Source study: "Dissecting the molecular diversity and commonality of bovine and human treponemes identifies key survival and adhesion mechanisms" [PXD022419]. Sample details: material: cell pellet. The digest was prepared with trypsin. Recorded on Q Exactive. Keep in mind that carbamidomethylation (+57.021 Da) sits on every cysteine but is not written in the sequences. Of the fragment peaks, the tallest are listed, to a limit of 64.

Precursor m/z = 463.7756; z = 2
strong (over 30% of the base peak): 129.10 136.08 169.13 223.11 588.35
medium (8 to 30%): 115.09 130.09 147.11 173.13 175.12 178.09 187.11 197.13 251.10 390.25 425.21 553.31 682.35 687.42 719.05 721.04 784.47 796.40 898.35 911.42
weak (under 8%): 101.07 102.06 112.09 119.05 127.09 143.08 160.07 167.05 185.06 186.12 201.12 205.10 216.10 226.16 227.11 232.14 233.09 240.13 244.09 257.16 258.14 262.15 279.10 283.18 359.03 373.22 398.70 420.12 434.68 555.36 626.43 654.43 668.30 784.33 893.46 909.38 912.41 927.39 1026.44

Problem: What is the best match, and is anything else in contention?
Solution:
- AAPVSQVVR (confidence 99%)

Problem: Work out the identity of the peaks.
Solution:
175.12	y1
588.35	y5
687.42	y6
784.47	y7
143.08	b2
240.13	b3
257.16	y2-17
115.09	a2
101.07	immonium Q
112.09	immonium R-17

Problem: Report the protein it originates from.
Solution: PD-(D/E)XK nuclease family protein (FUT82_04025, A0AAE6IRX3, Treponema phagedenis), residues 76 to 84; the same sequence is also encoded elsewhere (other genes: 1).

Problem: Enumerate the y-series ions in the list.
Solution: y1, y5, y6 and y7.